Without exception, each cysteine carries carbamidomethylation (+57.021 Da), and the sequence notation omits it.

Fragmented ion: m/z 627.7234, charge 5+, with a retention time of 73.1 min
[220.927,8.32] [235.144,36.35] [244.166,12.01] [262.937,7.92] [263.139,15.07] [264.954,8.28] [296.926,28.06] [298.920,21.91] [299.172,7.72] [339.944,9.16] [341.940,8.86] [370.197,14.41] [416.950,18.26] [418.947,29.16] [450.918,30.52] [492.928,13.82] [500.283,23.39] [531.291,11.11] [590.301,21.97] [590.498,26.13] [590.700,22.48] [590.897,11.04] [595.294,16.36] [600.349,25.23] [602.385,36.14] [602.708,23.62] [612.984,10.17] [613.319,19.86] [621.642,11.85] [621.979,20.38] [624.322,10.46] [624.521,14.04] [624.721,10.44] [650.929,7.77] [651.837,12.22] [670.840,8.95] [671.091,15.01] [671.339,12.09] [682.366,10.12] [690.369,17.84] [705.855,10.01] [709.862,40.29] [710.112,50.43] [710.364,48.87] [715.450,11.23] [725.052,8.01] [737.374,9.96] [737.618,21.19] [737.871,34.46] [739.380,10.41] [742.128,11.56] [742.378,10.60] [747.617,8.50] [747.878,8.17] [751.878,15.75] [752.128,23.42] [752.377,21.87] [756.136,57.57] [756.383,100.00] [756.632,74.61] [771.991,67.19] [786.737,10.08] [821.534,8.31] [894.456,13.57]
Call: LGQGVNHAADQAGKEVEKLGQGAHHAAGQAGK
Probability: 0.60
Neutral mass: 3133.581 Da
Fragment ions: b3 = 299.17; y8(2+) = 370.20; y6 = 531.29; y13(2+) = 595.29; prec-NH3(5+) = 624.32; prec-NH3(5+) isotope = 624.52; prec-NH3(5+) 2nd isotope = 624.72; y14(2+) = 651.84; y8 = 739.38; y24(3+) = 786.74; y18(2+) = 894.46

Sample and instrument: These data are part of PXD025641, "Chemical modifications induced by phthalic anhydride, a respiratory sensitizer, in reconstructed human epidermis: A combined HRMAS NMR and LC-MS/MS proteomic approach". Species: Homo sapiens. Proteins were cut into peptides with trypsin. Note that the instrument was Q Exactive HF.